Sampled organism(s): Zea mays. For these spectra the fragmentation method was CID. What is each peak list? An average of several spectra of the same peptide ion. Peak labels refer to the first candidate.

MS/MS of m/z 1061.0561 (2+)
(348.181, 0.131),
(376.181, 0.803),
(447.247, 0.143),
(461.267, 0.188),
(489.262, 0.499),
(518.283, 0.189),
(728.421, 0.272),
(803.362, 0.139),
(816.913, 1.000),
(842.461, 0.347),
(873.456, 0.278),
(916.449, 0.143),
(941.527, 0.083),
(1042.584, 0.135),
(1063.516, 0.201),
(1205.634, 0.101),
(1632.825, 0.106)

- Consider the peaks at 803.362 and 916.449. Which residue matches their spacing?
  The spacing comes out at 113.087. That corresponds to leucine or isoleucine (L/I), residue mass 113.084.

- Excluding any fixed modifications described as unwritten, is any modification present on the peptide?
  Affirmative: carbamidomethylation on C7.

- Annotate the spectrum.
  348.181 -> y3 | 447.247 -> y4 | 518.283 -> y5 | 728.421 -> y7 | 842.461 -> y8 | 941.527 -> y9 | 1042.584 -> y10 | 1205.634 -> y11 | 1632.825 -> y15 | 816.913 -> y15^2 | 873.456 -> y16^2 | 376.181 -> b3 | 489.262 -> b4 | 803.362 -> b7 | 916.449 -> b8 | 461.267 -> a4

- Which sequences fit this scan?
  - FVEIPGC[Carbamidomethyl]LYTVNPIAVNSK (firm)

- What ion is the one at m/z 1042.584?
  m/z 1042.584 represents y10, namely the last 10 residues (TVNPIAVNSK), charge 1+.